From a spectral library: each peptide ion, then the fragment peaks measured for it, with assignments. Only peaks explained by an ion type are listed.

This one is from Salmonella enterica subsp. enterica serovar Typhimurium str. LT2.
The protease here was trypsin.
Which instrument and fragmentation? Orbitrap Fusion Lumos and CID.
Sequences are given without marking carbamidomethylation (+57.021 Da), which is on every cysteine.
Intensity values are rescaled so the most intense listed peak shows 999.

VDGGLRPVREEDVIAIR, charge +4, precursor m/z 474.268
    187.108|26 a2
    215.103|61 b2
    236.666|23 y4^2
    288.203|24 y2
    359.240|153 y3
    441.893|14 b12^3
    472.324|48 y4
    522.643|12 y13^3
    541.649|17 y14^3
    560.657|999 y15^3
    598.999|744 y16^3
    648.867|19 y11^2
    653.331|54 b12-H2O^2
    662.336|31 b12^2
    702.865|177 b13-H2O^2
    711.870|113 b13^2
    759.407|11 b14-H2O^2
    759.908|13 b14-H2O^2+i
Posterior probability: 0.99

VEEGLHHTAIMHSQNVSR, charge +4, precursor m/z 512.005
    201.124|103 a2
    229.119|139 b2
    345.681|22 y6^2
    358.160|14 b3
    401.697|17 b7^2
    415.212|13 y11^3
    452.222|11 b8^2
    460.899|47 y12^3
    475.262|15 y4
    487.238|16 y17^4
    506.587|29 y13^3
    507.504|43 p-H2O^4
    507.753|21 p-NH3^4
    563.287|182 y15^3
    606.302|999 y16^3
    622.316|31 y11^2
    649.316|341 y17^3
    678.330|21 b12^2
    690.355|23 y6
Posterior probability: 0.99

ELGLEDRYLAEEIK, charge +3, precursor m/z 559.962
    215.139|21 a2
    225.123|23 b2-H2O
    243.134|18 b2
    260.196|17 y2
    295.163|56 y5^2
    300.155|17 b3
    351.705|82 y6^2
    389.240|20 y3
    395.229|191 b4-H2O
    398.204|44 b7-H2O^2
    433.237|23 y7^2
    460.244|11 y11^3
    479.252|105 y12^3
    479.735|178 b8-H2O^2
    511.287|42 y8^2
    518.282|177 y4
    524.272|120 b5-H2O
    536.277|493 b9-H2O^2
    542.283|10 b5
    545.282|29 b9^2
    568.801|434 y9^2
    571.796|141 b10-H2O^2
    589.319|821 y5
    624.316|30 y10-H2O^2
    633.322|999 y10^2
    636.316|25 b11-H2O^2
    639.299|13 b6-H2O
    689.864|38 y11^2
    700.838|29 b12-H2O^2
    702.403|154 y6
    709.844|27 b12^2
    718.375|382 y12^2
    757.380|46 b13-H2O^2
    795.399|94 b7-H2O
    865.465|28 y7
    958.462|421 b8-H2O
    1071.545|61 b9-H2O
Posterior probability: 0.99

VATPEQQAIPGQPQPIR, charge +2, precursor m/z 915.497
    385.256|16 y3
    610.367|113 y5
    667.341|44 PEQQAI internal
    754.373|15 b7
    779.920|180 y14^2
    795.447|11 y7
    807.399|22 b8-H2O
    821.434|15 y15-H2O^2
    825.410|40 b8
    830.444|76 y15^2
    892.499|999 y8
    906.491|22 p-H2O^2
    920.483|203 b9-H2O
    938.494|365 b9
    1005.583|61 y9
    1076.620|36 y10
    1204.679|16 y11
    1220.627|73 b12
    1332.738|11 y12
    1445.738|22 b14
    1655.875|14 b16
Posterior probability: 0.99

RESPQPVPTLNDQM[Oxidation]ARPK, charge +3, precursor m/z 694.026
    244.165|21 y2
    286.151|12 b2
    299.651|26 b5^2
    348.177|70 b6^2
    365.189|30 y6-NH3^2
    373.183|25 b3
    373.702|40 y6^2
    397.711|51 b7^2
    400.266|24 y3
    471.303|28 y4
    488.237|14 y8^2
    496.762|14 b9^2
    541.261|21 PTLND internal
    570.300|16 a5
    598.294|530 b5
    611.831|81 y11-CH4SO^2
    618.337|19 y5
    634.823|28 y11-H2O^2
    635.318|37 y11-NH3^2
    643.830|299 y11^2
    672.692|999 p-CH4SO^3
    688.021|78 p-H2O^3
    688.354|121 p-NH3^3
    741.890|50 y13^2
    746.397|24 y6
    766.420|29 a7
    794.415|359 b7
    805.387|16 b14^2
    854.445|12 y15^2
    854.946|18 y15^2+i
    861.424|32 y7
    897.962|11 y16^2
    918.954|127 b16^2
    962.487|42 y17^2
    975.468|84 y8
    992.516|19 b9
    1088.551|21 y9
    1105.598|13 b10
    1222.653|35 y11-CH4SO
    1268.637|14 y11-H2O
    1269.631|38 y11-NH3
    1286.651|287 y11
    1334.672|47 b12
Posterior probability: 0.99